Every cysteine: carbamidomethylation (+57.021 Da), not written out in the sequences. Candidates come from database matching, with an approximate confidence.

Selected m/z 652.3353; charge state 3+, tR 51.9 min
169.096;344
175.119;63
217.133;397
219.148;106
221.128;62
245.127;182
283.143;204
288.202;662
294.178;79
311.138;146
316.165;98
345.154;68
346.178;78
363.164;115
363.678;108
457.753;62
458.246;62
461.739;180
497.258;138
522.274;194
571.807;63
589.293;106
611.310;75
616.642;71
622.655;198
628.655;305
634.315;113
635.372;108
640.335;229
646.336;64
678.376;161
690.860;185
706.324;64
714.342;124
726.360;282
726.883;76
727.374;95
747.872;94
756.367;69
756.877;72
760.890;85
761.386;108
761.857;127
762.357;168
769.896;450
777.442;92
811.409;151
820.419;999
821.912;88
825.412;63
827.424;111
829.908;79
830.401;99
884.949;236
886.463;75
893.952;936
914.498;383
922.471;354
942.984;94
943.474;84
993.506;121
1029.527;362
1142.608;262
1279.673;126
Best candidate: APFTSATHLDHVRPMFK
Reliability: 99%
Modified residues: none; Chemical formula: C89H135N25O23S; Precursor mass error: -2.2 ppm; Explained intensity: 58%; Backbone bonds with an ion: 13 of 16; Protein: Brefeldin A-inhibited guanine nucleotide-exchange protein 2 (ARFGEF2, Q9Y6D5); Species: Homo sapiens; Order not shown by the fragments: S5-A6, P14-M15, F16-K17
Peak identities: {"169.096": "b2", "217.133": "internal PF-CO", "245.127": "internal PF", "294.178": "y2", "316.165": "b3", "346.178": "internal PFT", "457.753": "y7²⁺", "522.274": "y4", "571.807": "y9²⁺", "628.655": "y16³⁺", "640.335": "y10²⁺", "646.336": "precursor-H2O³⁺", "678.376": "y5", "690.860": "y11²⁺", "756.877": "b14-H2O²⁺", "760.890": "y13-H2O²⁺", "761.386": "y13-NH3²⁺", "769.896": "y13²⁺", "777.442": "y6", "811.409": "y14-H2O²⁺", "820.419": "y14²⁺", "884.949": "y15-H2O²⁺", "893.952": "y15²⁺", "914.498": "y7", "1029.527": "y8", "1142.608": "y9", "1279.673": "y10"}

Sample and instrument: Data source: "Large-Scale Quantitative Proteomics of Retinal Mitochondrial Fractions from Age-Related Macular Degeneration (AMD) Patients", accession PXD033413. The sample was sourced from Homo sapiens. Sample conditions: material: retinal pigment epithelium, organelle-enriched fraction; clinical group: early AMD (Minnesota Grading System stage 2). The enzyme used for digestion was trypsin. Instrument for these spectra: Orbitrap Fusion Lumos.